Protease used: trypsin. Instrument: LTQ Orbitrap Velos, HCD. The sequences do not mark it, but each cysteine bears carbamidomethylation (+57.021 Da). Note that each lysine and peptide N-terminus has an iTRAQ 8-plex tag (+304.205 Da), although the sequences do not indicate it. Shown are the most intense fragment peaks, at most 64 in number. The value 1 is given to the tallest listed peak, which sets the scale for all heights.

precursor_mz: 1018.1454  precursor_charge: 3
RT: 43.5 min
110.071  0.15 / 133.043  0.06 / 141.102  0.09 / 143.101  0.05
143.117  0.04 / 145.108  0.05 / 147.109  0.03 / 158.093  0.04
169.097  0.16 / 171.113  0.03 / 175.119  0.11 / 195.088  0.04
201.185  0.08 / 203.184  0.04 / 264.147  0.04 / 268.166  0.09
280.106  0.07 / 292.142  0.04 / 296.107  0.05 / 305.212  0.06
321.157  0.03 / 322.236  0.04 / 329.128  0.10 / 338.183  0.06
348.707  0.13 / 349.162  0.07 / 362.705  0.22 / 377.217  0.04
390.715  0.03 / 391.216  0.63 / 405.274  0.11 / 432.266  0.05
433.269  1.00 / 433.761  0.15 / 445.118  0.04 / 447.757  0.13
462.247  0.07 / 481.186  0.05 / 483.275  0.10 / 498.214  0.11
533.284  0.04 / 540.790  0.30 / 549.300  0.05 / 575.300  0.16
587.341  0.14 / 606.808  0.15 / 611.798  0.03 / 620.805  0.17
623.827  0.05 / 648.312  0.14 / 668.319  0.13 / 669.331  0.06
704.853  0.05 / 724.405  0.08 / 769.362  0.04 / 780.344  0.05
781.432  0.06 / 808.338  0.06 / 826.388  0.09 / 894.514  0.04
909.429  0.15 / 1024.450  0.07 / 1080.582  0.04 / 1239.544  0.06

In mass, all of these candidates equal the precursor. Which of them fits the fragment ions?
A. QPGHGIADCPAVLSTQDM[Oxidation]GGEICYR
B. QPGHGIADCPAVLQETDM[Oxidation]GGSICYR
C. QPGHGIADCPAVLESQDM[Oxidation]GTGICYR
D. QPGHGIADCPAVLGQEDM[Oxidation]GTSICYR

C
Matched b and y fragment ions: 17 for A, 17 for B, 20 for C and 17 for D.

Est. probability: 99%
Ion assignments:
y1: 175.119
y2: 338.183
y3: 498.214
y5: 668.319
y6: 769.362
y7: 826.388
b1: 433.269
b3: 587.341
b4: 724.405
b4^2: 362.705
b5: 781.432
b5^2: 391.216
b6: 894.514
b6^2: 447.757
b7^2: 483.275
b8: 1080.582
b8^2: 540.790
b9^2: 620.805
b10^2: 669.331
b11^2: 704.853
y1-NH3: 158.093
y2-NH3: 321.157
y3-NH3: 481.186
y8-CH4SO: 909.429
y9-CH4SO: 1024.450
y11-CH4SO: 1239.544
b9-H2O^2: 611.798
a1: 405.274
int(PA-CO): 141.102
int(GI-CO): 143.117
int(PA): 169.097
int(GI): 171.113
int(GH): 195.088
int(PAV): 268.166
int(PGH): 292.142
int(CPA): 329.128
int(PGHG): 349.162
int(PGHGI): 462.247
int(PGHGIA): 533.284
Imm-H: 110.071
Imm-C(cam): 133.043
tag ion: 305.212